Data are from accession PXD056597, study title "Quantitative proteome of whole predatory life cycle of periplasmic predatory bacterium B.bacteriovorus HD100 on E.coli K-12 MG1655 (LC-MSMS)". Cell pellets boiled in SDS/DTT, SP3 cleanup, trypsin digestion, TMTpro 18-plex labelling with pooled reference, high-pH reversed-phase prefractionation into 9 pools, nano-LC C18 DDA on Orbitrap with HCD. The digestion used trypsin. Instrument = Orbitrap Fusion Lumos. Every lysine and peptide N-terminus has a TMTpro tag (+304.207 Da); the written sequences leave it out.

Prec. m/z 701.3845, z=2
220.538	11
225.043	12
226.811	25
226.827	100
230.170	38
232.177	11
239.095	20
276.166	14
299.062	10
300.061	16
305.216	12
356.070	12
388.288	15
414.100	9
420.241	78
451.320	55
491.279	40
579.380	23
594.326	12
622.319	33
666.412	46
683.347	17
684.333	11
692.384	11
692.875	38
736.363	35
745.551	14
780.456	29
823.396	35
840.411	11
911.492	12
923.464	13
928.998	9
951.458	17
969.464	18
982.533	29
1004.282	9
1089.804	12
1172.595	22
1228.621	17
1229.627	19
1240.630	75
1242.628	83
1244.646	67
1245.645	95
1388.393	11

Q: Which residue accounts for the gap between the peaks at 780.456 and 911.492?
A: Here the gap is 131.036, a match for methionine (M) with its residue mass of 131.040.

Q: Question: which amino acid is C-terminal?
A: Residue: lysine (K).

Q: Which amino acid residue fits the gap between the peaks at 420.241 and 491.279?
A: The residue mass of alanine (A) is 71.037, which matches the gap of 71.038.

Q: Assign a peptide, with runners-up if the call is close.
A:
1. DAMNSQK	99%

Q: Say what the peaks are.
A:
- 305.216: tag ion
- 420.241: b1
- 451.320: y1
- 491.279: b2
- 579.380: y2
- 594.326: a3
- 622.319: b3
- 666.412: y3
- 692.384: precursor-H2O++
- 692.875: precursor-NH3++
- 736.363: b4
- 780.456: y4
- 823.396: b5
- 911.492: y5
- 923.464: a6
- 951.458: b6
- 982.533: y6

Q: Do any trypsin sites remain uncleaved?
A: Missed cleavages: none.

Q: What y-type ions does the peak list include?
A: y1, y2, y3, y4, y5 and y6.